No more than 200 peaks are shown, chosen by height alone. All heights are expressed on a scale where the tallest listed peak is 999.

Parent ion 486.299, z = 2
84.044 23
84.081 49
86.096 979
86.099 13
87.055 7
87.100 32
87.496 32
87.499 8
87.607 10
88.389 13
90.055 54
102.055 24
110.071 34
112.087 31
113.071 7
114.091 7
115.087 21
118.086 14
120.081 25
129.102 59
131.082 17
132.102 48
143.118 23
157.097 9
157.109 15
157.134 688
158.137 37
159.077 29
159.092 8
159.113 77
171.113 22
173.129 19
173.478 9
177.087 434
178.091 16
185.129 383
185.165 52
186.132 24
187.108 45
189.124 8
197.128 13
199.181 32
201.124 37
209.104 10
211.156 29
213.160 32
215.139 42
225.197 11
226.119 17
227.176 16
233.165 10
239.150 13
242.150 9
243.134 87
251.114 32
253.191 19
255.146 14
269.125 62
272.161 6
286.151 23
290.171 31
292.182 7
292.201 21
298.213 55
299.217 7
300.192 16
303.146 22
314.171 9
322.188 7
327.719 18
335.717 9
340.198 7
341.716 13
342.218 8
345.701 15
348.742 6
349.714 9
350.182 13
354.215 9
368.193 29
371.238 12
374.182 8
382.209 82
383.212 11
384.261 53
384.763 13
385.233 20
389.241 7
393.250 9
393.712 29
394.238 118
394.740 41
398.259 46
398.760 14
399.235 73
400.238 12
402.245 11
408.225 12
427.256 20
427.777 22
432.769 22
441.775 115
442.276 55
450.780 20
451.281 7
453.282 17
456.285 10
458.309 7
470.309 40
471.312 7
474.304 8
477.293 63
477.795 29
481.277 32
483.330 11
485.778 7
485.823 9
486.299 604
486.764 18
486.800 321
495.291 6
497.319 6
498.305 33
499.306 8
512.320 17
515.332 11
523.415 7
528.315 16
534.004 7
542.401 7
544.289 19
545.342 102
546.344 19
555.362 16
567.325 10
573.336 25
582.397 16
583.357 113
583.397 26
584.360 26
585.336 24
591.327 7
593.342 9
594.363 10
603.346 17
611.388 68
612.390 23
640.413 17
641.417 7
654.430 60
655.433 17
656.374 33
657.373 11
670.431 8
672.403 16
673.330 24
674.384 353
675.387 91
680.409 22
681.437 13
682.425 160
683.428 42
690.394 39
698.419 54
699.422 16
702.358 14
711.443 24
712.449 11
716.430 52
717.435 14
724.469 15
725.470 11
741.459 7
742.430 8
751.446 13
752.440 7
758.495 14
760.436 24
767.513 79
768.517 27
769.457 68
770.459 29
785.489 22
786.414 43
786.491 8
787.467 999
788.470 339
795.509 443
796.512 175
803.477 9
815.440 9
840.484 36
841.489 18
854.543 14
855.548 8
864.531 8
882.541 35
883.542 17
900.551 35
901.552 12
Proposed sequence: ALLERVLSA
Assignment confidence: confident
PTMs: none | Elemental formula: C43H78N12O13 | Calculated mass: 970.5811 Da | Bonds covered: 8 of 8 | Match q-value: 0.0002 | Species: Homo sapiens | Precursor neutral mass: 970.583 Da | Order taken from the database: none
Assignments:
  84.04 Imm-E-H2O
  86.10 Imm-L/I
  87.10 Imm-L/I isotope
  90.06 y1+
  102.06 Imm-E
  112.09 Imm-R-NH3
  157.13 a2+
  158.14 a2+ isotope
  159.08 y2-H2O+
  173.13 int. LS-CO
  177.09 y2+
  178.09 y2+ isotope
  185.13 b2+
  185.17 int. VL-CO
  186.13 b2+ isotope
  199.18 int. LL-CO
  201.12 int. LS
  213.16 int. VL
  215.14 int. LE-CO
  227.18 int. LL
  243.13 int. LE
  272.16 y3-H2O+
  286.15 int. ER
  290.17 y3+
  292.18 b5++
  298.21 b3+
  299.22 b3+ isotope
  300.19 int. VLS
  341.72 b6++
  342.22 b6++ isotope
  385.23 y7-H2O++
  389.24 y4+
  394.24 y7++
  394.74 y7++ isotope
  398.26 b7++
  398.76 b7++ isotope
  399.24 int. LER
  400.24 int. LER isotope
  427.26 b4+
  432.77 b8-H2O++
  441.78 b8++
  442.28 b8++ isotope
  450.78 y8++
  451.28 y8++ isotope
  477.29 precursor-H2O++
  477.80 precursor-H2O++ isotope
  486.30 precursor++
  486.80 precursor++ isotope
  498.31 int. LERV
  499.31 int. LERV isotope
  512.32 int. LLER
  528.32 y5-NH3+
  545.34 y5+
  546.34 y5+ isotope
  555.36 a5+
  583.36 b5+
  584.36 b5+ isotope
  654.43 a6+
  655.43 a6+ isotope
  656.37 y6-H2O+
  657.37 y6-H2O+ isotope
  674.38 y6+
  675.39 y6+ isotope
  682.43 b6+
  683.43 b6+ isotope
  767.51 a7+
  768.52 a7+ isotope
  769.46 y7-H2O+
  770.46 y7-H2O+ isotope
  787.47 y7+
  788.47 y7+ isotope
  795.51 b7+
  796.51 b7+ isotope
  854.54 a8+
  855.55 a8+ isotope
  864.53 b8-H2O+
  882.54 b8+
  883.54 b8+ isotope
  900.55 y8+
  901.55 y8+ isotope
Likely also present: KLAGLVEEL (2+, m/z 486.29): y1+ 132.10, b5+ 483.33, b6+ 582.40, b7+ 711.44, b8+ 840.48

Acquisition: Sample organism: Homo sapiens. Conditions of this sample: run type: fraction series; strain: SK-N-MC expressing HLA-A*02:01; material: cells; health: Ewing sarcoma; treatment: interferon gamma; dose: 100 IU/mL; time: 24 h; extract: HLA class I peptides (bb7.2 immunoprecipitation); fraction: 5. No enzymatic digestion preceded the measurement of these peptides. Spectra were recorded on Orbitrap Fusion using HCD fragmentation.